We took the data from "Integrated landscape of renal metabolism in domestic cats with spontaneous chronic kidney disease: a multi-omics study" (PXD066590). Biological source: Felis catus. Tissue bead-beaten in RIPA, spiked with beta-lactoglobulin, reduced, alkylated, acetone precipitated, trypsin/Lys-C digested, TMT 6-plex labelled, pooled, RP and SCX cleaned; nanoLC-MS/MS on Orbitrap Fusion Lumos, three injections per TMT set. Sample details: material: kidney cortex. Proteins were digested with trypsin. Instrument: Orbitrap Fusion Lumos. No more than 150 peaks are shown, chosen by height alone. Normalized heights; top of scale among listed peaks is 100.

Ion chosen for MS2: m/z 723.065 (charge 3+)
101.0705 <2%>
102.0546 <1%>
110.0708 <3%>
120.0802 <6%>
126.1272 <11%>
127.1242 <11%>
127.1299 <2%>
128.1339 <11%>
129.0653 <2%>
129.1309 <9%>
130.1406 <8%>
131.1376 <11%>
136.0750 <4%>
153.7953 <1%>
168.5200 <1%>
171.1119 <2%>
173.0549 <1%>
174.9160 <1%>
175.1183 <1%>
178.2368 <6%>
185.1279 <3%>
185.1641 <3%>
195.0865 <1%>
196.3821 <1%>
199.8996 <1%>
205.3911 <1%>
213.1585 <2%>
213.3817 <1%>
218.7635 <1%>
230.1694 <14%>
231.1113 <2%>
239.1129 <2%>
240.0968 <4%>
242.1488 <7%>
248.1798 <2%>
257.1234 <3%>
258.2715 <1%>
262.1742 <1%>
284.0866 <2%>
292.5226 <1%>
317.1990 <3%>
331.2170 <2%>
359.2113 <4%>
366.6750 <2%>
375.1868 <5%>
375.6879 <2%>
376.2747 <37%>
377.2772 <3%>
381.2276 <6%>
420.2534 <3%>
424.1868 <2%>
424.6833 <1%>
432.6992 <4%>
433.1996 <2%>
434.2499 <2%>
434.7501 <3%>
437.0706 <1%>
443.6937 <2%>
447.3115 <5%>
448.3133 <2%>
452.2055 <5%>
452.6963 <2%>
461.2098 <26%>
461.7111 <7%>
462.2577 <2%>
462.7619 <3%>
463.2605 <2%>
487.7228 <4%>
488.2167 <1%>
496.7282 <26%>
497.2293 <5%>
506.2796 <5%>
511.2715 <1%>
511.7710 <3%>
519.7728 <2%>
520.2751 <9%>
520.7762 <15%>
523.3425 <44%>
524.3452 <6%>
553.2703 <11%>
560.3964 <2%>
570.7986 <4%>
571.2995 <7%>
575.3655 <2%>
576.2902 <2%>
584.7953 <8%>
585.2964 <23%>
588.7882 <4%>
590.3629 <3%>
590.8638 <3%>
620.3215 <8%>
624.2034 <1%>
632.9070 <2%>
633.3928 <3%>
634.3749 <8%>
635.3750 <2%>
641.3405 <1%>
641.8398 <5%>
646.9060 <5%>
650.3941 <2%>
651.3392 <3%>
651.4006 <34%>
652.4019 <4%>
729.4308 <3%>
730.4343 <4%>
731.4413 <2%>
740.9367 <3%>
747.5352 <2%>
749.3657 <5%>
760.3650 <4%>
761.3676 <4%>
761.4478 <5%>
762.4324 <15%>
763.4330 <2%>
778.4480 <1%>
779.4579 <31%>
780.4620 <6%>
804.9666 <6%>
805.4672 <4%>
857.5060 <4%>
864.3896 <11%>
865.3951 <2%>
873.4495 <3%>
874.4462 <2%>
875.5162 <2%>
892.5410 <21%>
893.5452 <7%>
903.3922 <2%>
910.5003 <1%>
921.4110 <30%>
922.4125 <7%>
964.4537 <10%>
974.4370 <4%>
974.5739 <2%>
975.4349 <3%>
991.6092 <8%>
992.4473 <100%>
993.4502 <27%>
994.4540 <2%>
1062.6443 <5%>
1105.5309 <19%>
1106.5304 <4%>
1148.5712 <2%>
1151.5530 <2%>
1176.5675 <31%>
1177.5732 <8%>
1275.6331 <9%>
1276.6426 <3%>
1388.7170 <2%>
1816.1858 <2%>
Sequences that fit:
#1 (tmt)-EFNEDGALAVLQQFK(tmt)	secure
Chemical formula: C93[13C]8H157N21[15N]2O29 | Bonds covered: 14 of 14 | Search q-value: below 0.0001 | Species: Felis catus | Stretches of unproven order: none
Peaks accounted for:
* 992.4473 = b7
* 523.3425 = y2
* 376.2747 = y1
* 651.4006 = y3
* 1176.5675 = b9
* 779.4579 = y4
* 921.4110 = b6
* 993.4502 = b7 M+1
* 892.5410 = y5
* 1105.5309 = b8
* 762.4324 = y4-NH3
* 230.1694 = whole tag
* 131.1376 = reporter
* 127.1242 = reporter
* 128.1339 = reporter
* 864.3896 = b5
* 126.1272 = reporter
* 964.4537 = a7
* 129.1309 = reporter
* 1275.6331 = b10
* 991.6092 = y6
* 130.1406 = reporter
* 634.3749 = y3-NH3
* 1177.5732 = b9 M+1
* 620.3215 = b3
* 242.1488 = LQ internal
* 922.4125 = b6 M+1
* 893.5452 = y5 M+1
* 524.3452 = y2 M+1
* 120.0802 = imm. F
* 780.4620 = y4 M+1
* 749.3657 = b4
* 506.2796 = b2
* 761.4478 = y4-H2O
* 1062.6443 = y7
* 1106.5304 = b8 M+1
* 652.4019 = y3 M+1
* 974.4370 = b7-H2O
* 359.2113 = b1
* 377.2772 = y1 M+1
* 633.3928 = y3-H2O
* 185.1641 = VL-CO internal
* 257.1234 = QQ internal
* 1276.6426 = b10 M+1
* 185.1279 = AL internal
* 975.4349 = b7-H2O M+1
* 101.0705 = imm. Q
* 974.5739 = y6-NH3
* 875.5162 = y5-NH3
* 865.3951 = b5 M+1
* 1148.5712 = a9
* 903.3922 = b6-H2O
* 763.4330 = y4-NH3 M+1
* 127.1299 = reporter
* 129.0653 = GA internal
* 1388.7170 = b11
* 213.1585 = VL internal
* 994.4540 = b7 M+2
* 635.3750 = y3-NH3 M+1
* 171.1119 = AV internal
* 331.2170 = a1
* 262.1742 = y2++
* 102.0546 = imm. E
* 173.0549 = DG internal